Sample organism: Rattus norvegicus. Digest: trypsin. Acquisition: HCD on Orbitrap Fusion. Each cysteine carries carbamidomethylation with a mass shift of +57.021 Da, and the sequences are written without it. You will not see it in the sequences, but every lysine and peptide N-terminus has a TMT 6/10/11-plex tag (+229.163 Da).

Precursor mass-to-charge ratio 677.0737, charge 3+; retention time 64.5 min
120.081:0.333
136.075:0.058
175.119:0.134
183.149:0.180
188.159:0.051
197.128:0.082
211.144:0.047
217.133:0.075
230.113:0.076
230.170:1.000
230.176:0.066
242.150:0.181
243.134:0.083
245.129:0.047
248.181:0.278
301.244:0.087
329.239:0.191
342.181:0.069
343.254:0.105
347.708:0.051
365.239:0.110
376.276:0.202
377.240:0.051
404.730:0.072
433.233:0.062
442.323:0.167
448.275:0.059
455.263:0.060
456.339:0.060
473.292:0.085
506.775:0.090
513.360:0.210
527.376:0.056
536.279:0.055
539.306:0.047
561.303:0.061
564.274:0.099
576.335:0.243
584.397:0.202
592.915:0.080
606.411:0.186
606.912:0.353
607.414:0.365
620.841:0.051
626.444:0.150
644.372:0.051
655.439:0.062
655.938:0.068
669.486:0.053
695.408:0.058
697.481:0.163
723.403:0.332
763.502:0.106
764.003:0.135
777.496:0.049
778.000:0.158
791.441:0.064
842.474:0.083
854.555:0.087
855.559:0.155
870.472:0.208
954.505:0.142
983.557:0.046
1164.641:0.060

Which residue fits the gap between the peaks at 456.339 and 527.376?
Gap 71.037: alanine (A), residue mass 71.037.

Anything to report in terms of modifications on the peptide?
No.

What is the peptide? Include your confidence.
ILAGIPAPIYFGALIDR
Conf.: secure

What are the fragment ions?
175.119 -> y1; 644.372 -> y6; 791.441 -> y7; 954.505 -> y8; 1164.641 -> y10; 343.254 -> b1; 456.339 -> b2; 527.376 -> b3; 584.397 -> b4; 697.481 -> b5; 669.486 -> a5; 242.150 -> int LAG; 120.081 -> F immonium; 136.075 -> Y immonium; 230.170 -> cleaved tag